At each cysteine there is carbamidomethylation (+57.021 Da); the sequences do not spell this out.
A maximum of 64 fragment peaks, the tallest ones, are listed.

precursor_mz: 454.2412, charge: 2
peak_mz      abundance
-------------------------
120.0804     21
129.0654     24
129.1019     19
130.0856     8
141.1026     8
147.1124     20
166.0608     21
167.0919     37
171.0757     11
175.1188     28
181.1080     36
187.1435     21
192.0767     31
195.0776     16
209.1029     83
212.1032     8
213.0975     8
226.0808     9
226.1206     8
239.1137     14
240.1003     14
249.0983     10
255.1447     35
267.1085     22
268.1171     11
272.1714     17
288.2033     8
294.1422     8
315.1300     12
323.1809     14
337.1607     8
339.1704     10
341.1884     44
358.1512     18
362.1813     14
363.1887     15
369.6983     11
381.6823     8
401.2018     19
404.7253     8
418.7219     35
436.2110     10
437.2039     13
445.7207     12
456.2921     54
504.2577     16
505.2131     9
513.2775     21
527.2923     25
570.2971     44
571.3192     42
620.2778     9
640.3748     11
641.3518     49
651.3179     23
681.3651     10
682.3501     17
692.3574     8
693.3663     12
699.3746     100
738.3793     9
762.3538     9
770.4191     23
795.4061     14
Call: AHQDALPR
Probability correct: 0.99
Could also be: none in contention
Modified residues: none; Chemical formula: C38H62N14O12; Monoisotopic mass: 906.4672 Da; Bonds covered: 6 of 7; Protein match: Carnitine O-acetyltransferase (Crat, P47934); Location: 30-37; Organism: Mus musculus; Precursor neutral mass: 906.468 Da; Order not fixed by the main ion series: A5-L6
Fragment assignments: 175.1188 -> y1, 181.1080 -> a2, 209.1029 -> b2, 255.1447 -> y2-NH3, 272.1714 -> y2, 315.1300 -> internal QDA, 337.1607 -> b3, 341.1884 -> y6-H2O++, 418.7219 -> y7++, 456.2921 -> y4, 505.2131 -> b5-H2O, 571.3192 -> y5, 681.3651 -> y6-H2O, 682.3501 -> y6-NH3, 699.3746 -> y6

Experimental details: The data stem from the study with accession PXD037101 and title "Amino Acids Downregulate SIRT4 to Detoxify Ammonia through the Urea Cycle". Species sampled: Mus musculus. Proteins were subjected to digestion with trypsin. Fragmentation by HCD; spectra measured on Orbitrap Fusion Lumos.